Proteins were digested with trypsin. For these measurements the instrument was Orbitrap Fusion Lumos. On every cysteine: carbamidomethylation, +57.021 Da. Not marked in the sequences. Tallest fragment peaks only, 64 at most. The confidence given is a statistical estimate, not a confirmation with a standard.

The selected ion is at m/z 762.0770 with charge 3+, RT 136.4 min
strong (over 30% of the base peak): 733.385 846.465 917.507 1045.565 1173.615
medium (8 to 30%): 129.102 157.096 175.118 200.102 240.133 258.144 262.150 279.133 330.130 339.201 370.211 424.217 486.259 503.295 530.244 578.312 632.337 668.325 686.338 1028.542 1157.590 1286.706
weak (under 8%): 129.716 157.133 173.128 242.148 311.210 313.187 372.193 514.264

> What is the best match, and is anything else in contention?
* GVTVEEAIAQLQQAITEQLSR (confidence 0.99)

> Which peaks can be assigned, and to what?
129.102 is a2, 157.096 is b2, 175.118 is y1, 200.102 is internal AQ, 240.133 is b3-H2O, 242.148 is internal QL, 258.144 is b3, 262.150 is y2, 313.187 is internal IAQ, 330.130 is internal EEA, 339.201 is b4-H2O, 370.211 is internal QLQ, 486.259 is b5, 503.295 is y4, 578.312 is y10-H2O 2+, 632.337 is y5, 668.325 is b7-H2O, 686.338 is b7, 733.385 is y6, 846.465 is y7, 917.507 is y8, 1028.542 is y9-NH3, 1045.565 is y9, 1173.615 is y10, 1286.706 is y11

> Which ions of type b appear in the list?
b2, b3, b5 and b7.

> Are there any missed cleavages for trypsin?
None.